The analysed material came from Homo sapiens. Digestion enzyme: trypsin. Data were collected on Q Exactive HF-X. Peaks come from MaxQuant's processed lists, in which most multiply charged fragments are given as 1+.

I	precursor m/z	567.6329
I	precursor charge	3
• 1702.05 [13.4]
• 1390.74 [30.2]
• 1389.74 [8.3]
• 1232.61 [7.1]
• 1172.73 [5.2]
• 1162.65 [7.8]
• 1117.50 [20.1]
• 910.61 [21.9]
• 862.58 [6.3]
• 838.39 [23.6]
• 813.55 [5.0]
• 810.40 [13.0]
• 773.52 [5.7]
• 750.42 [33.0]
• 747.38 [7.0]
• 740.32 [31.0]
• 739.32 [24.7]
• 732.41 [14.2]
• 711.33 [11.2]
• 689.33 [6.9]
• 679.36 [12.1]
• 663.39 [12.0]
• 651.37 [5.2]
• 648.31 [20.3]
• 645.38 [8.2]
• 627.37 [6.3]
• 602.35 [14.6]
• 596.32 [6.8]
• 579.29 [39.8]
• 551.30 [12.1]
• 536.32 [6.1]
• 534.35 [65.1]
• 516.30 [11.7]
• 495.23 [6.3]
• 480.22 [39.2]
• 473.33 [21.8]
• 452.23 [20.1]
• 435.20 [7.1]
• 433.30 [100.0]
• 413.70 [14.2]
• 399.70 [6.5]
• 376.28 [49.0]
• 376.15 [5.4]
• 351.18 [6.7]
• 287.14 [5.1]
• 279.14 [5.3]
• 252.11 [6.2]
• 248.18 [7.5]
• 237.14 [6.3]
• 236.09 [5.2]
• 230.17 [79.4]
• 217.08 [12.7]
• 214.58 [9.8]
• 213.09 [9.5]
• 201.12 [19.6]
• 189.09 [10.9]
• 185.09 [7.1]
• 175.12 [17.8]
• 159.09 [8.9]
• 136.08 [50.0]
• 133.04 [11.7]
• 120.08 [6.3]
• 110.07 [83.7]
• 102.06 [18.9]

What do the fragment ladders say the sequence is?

Precursor m/z 567.6329, charge 3+, neutral mass 1699.877 Da.

From the C-terminus, the y series, with water plus one proton (19.018) as its origin:
y1 376.28: +357.26 = K(+229.16)
y2 433.30: +57.02 = G
y3 534.35: +101.05 = T
y4 663.39: +129.04 = E
y5 750.42: +87.03 = S
The gap from the last y ion to the whole peptide (MH+) is 950.46, which corresponds to a stretch that the mass alone does not identify

b series (read from the N-terminus; start 1.007, a proton):
b? 480.22: +479.21 = a stretch that the mass alone does not identify
b? 579.29: +99.07 = V
b? 739.32: +160.03 = C(+57.02)
b? 838.39: +99.07 = V

Given the precursor mass, the b ion at 838.39 and the y ion at 750.42 break bonds that are 113.08 apart: L/I

That gives [479.21]VC[+57.0215]VLSETGK[+229.1629]; these steps do not settle the rest. Read L as L or I.

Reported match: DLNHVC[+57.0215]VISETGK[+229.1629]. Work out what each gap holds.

- DLNH: calculated 479.213, observed 479.21
Calculated mass 1699.877 Da; observed 1699.877 Da.

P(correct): 0.99
Matched peaks:
y2: 433.30
Imm-H: 110.07
tag ion: 230.17
y3: 534.35
y1: 376.28
b5: 579.29
b4: 480.22
y5: 750.42
b6: 739.32
b7: 838.39
a4: 452.23
a2: 201.12
Imm-E: 102.06
y5-H2O: 732.41
a7: 810.40
SE internal: 217.08
a5: 551.30
y4: 663.39
Imm-C(cam): 133.04
a6: 711.33
SE-CO internal: 189.09
y4-H2O: 645.38
NHV internal: 351.18
HV internal: 237.14
NH internal: 252.11